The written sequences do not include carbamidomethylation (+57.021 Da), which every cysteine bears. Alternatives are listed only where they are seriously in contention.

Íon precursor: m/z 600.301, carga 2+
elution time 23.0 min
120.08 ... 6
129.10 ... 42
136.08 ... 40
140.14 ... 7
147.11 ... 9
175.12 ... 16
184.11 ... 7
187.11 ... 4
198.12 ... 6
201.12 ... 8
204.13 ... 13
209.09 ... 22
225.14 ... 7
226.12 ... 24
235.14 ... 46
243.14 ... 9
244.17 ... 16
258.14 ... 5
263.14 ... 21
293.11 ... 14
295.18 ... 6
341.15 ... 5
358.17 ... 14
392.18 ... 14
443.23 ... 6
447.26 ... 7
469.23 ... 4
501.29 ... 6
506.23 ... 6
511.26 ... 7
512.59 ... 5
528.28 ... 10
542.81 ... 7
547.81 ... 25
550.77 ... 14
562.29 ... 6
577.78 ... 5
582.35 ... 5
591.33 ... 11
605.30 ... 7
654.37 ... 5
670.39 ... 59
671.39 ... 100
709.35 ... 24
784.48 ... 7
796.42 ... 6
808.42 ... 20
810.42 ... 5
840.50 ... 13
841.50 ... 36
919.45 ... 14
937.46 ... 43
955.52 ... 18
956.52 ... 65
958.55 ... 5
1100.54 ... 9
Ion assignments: 147.11 [y1 +K] | 204.13 [y2 +G] | 447.26 [y4 +KD] | 562.29 [y5 +D] | 709.35 [y6 +F] | 808.42 [y7 +V] | 937.46 [y8 +E] | 469.23 [y8 2+] | 1100.54 [y9 +Y] | 550.77 [y9 2+] | 263.14 [b2 +VY] | 392.18 [b3 +E] | 129.10 [y1-H2O] | 187.11 [y2-NH3] | 919.45 [y8-H2O] | 235.14 [a2] | 506.23 [int FDKD] | 120.08 [F immonium] | 136.08 [Y immonium]
Call: VYEVFDKDGK
How sure: 0.99
Chemical formula: C55H82N12O18 | Monoisotopic mass: 1198.5870 Da | Order taken from the database: K7-D8

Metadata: For digestion, trypsin was used. Mass spectrometer LTQ Orbitrap Elite, fragmentation HCD.